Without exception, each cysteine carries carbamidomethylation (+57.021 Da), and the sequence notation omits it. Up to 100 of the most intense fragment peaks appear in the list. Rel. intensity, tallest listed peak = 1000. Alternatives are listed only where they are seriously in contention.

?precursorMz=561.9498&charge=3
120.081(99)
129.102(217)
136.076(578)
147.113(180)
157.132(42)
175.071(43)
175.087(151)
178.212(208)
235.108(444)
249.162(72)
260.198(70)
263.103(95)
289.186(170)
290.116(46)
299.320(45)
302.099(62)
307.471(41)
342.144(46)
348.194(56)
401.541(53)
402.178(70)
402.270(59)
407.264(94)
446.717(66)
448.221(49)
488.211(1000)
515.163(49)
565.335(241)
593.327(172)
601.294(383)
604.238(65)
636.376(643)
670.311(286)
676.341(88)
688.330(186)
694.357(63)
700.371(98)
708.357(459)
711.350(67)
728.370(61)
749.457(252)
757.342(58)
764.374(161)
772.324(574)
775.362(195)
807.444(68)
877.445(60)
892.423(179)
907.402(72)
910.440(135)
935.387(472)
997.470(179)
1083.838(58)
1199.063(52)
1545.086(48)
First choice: TYHN(+0.98)SPAYLAYIAAK (highly likely)
PTMs: deamidation on N4
Mass error: -1.7 ppm
Share of listed intensity explained: 38%
Cleavages seen: 9 of 14
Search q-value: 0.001
Protein: SWI/SNF-related matrix-associated actin-dependent regulator of chromatin subfamily E member 1-like isoform X1 (LOC113500358, A0A7E5W8B8)
Location: 208-222
Species: Trichoplusia ni
Neutral mass: 1682.828 Da
Peak labels:
147.11 y1
289.19 y3
402.27 y4
565.34 y5
636.38 y6
749.46 y7
402.18 b3
604.24 b5
772.32 b7
935.39 b8
129.10 y1-H2O
342.14 b6-H2O++
348.19 int AYL
136.08 imm Y

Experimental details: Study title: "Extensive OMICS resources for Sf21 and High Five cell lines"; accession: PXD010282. Organisms in this study: Spodoptera frugiperda and Trichoplusia ni. Sample details: strain: High Five; material: cells; extract: tryptic peptides, high pH reversed-phase prefractionated; method: MaxQuant Andromeda peak list, HCD FTMS. Proteins were cut into peptides with trypsin. Fragment m/z values are singly charged equivalents where a charge could be assigned, and as recorded otherwise.